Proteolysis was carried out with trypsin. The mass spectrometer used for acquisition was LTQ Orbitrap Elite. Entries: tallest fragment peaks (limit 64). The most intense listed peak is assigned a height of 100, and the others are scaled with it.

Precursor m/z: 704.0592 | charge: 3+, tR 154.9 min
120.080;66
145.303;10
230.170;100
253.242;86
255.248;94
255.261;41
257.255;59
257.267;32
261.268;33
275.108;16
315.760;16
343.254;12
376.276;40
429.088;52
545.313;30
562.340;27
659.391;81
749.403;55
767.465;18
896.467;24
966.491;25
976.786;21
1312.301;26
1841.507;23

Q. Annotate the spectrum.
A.
ion	m/z
y1	376.276
y3	562.340
y4	659.391
b1	343.254
b3	545.313
b5	749.403
b6	896.467
immonium F	120.080
intact tag	230.170

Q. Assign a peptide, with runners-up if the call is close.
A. (+229.16)-LSDFGFSVQLQPGEK(+229.16)
Confidence in the match: 99%

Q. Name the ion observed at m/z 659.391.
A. m/z 659.391 is assigned as y4, that is, the last 4 residues (PGEK), charge 1+.

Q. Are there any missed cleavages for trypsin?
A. Missed cleavages: none.

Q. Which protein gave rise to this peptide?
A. phosphorylase kinase (A0A3Q2EKJ5), residues 169 to 183.

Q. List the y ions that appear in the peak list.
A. y1, y3 and y4.